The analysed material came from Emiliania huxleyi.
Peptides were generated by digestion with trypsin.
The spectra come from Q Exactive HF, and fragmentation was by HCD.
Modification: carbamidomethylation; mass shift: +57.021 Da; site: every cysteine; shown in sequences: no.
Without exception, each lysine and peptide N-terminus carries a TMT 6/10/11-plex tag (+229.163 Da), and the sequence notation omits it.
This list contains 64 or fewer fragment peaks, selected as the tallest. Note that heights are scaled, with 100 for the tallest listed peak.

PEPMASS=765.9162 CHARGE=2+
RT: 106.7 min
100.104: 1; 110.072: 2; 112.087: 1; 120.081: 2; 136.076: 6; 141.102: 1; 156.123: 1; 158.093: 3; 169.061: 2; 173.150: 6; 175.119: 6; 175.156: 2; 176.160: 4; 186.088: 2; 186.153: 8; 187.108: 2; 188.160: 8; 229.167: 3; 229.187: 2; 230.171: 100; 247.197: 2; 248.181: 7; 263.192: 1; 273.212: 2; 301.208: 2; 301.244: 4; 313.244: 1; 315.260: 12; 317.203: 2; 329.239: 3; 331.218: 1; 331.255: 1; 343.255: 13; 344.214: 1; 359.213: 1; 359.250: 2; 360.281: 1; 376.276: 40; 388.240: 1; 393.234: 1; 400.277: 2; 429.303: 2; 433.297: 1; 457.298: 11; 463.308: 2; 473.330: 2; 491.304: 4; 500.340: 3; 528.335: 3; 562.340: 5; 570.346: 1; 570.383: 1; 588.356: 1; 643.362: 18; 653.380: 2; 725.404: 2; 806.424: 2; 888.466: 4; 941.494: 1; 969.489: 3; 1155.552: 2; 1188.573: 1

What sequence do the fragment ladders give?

The precursor at m/z 765.9162 with charge 2+ has a neutral mass of 1529.818 Da.

y series read C-terminus first; origin at water plus a proton (19.018):
y1 376.276: +357.258 = K(+229.16)
y2 491.304: +115.028 = D
y3 562.340: +71.036 = A
y4 725.404: +163.064 = Y
y5 888.466: +163.062 = Y
y(n) 1188.573: +300.107 = a mass that would fit H + Y, or N + W
Taking the last y ion from MH+ leaves 342.25 = L/I with the terminal +229.16

The b series is read from the N-terminus and starts from a proton (1.007):
b1 343.255: +342.248 = L/I with the terminal +229.16
b2 457.298: +114.043 = N
b3 528.335: +71.037 = A
b4 643.362: +115.027 = D
b5 806.424: +163.062 = Y
b6 969.489: +163.065 = Y
b(n) 1155.552: +186.063 = a mass that would fit W, or A + D, or E + G
Delta mass, final b ion to full peptide (MH+ minus water): 357.26 = K(+229.16)

LNADYYADK matches; calculated mass 1529.813 Da. The masses do not tell L from I, so that choice is not read from the ladders.

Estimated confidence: 0.99
Peak annotations:
* 376.276 = y1
* 491.304 = y2
* 562.340 = y3
* 725.404 = y4
* 888.466 = y5
* 1188.573 = y8
* 343.255 = b1
* 457.298 = b2
* 528.335 = b3
* 643.362 = b4
* 806.424 = b5
* 969.489 = b6
* 1155.552 = b8
* 359.250 = y1-NH3
* 315.260 = a1
* 429.303 = a2
* 500.340 = a3
* 941.494 = a6
* 136.076 = Imm-Y
* 230.171 = tag ion